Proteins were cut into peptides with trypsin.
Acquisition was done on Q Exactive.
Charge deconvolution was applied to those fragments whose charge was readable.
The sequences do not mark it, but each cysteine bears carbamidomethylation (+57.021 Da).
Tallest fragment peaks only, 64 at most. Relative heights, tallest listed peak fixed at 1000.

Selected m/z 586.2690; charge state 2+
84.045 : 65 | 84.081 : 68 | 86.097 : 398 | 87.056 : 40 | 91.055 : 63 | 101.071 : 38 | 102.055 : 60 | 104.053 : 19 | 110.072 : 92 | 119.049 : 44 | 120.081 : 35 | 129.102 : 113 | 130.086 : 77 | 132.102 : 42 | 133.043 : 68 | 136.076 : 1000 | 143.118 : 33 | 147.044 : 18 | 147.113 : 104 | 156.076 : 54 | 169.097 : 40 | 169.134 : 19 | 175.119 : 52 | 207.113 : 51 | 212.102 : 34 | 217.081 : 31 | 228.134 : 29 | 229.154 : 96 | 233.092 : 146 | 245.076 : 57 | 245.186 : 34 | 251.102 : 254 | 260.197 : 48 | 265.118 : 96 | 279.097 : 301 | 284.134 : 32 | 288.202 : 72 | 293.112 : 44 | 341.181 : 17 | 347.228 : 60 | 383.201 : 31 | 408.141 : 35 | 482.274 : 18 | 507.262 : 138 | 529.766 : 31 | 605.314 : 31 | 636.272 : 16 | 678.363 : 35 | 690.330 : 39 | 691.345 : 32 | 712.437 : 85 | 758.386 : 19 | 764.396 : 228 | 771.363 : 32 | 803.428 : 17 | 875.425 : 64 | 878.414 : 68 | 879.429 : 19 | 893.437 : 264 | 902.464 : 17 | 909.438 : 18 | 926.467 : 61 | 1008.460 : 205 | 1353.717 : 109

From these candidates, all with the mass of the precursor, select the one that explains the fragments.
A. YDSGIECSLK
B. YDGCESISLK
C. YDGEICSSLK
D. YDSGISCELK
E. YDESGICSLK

The answer is E, YDESGICSLK. How many b and y ions match? 7 for A, 6 for B, 6 for C, 5 for D and 9 for E.

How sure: secure
Interpreted peaks:
  136.076 immonium Y
  86.097 immonium L/I
  279.097 b2
  893.437 y8
  251.102 a2
  764.396 y7
  1008.460 y9
  507.262 y4
  129.102 y1-H2O
  147.113 y1
  130.086 y1-NH3
  84.081 immonium K-NH3
  133.043 immonium C(cam)
  84.045 immonium E-H2O
  875.425 y8-H2O
  347.228 y3
  102.055 immonium E
  245.076 internal-DE
  260.197 y2
  408.141 b3
  217.081 internal-ES